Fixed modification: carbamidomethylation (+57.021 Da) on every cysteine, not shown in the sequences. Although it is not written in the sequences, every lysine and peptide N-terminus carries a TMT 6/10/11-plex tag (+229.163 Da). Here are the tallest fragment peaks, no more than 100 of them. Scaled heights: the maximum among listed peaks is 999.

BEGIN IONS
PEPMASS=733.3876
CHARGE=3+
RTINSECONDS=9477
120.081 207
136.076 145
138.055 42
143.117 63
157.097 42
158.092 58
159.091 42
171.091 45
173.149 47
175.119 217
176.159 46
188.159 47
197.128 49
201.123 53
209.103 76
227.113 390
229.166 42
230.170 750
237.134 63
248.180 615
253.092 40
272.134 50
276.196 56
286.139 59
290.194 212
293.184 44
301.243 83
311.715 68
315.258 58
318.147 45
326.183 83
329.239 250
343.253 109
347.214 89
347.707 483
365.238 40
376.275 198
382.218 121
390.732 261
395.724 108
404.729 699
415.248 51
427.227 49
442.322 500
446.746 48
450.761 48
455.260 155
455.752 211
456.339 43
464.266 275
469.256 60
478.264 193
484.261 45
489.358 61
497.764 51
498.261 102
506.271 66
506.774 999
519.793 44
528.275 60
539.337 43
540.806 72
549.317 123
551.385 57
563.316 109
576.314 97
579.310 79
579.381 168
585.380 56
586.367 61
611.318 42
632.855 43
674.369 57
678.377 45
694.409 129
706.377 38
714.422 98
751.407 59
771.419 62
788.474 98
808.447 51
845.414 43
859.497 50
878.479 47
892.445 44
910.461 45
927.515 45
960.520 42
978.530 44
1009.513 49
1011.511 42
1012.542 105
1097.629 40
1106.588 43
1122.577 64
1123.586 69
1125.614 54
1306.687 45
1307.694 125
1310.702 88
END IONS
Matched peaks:
227.113	y2
326.183	y3
427.227	y4
528.275	y5
845.414	y8
329.239	b1
442.322	b2
579.381	b3
290.194	b3^2
694.409	b4
347.707	b4^2
808.447	b5
404.729	b5^2
478.264	b6^2
1012.542	b7
506.774	b7^2
1125.614	b8
563.316	b8^2
209.103	y2-H2O
611.318	y6-CH4SO
910.461	y9-CH4SO
395.724	b5-H2O^2
469.256	b6-H2O^2
497.764	b7-H2O^2
498.261	b7-NH3^2
301.243	a1
551.385	a3
1097.629	a8
201.123	int TV
237.134	int VH
253.092	int HD
286.139	int VEG
318.147	int GLM[Oxidation]
120.081	Imm-F
230.170	intact tag
Plausible peptides:
  VIHDNFGIVEGLM[Oxidation]TTVHA (prob. 99%)
Mods: oxidation on M13 | Molecular formula: C95[13C]4H157N24[15N]O29S | Mass error: +0.2 ppm | Share of listed intensity explained: 54% | Protein's organism: Homo sapiens | Neutral mass: 2197.141 Da

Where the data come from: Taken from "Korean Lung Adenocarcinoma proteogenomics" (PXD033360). organism=Homo sapiens. Recorded for this sample: material: lung tissue; clinical group: never-smoker lung adenocarcinoma without EGFR or ALK alteration; extract: tryptic peptides, high-pH reversed-phase fraction, global proteome; fraction: 21. Proteins were cut into peptides with trypsin. The measurements used Q Exactive as the mass spectrometer and HCD for fragmentation.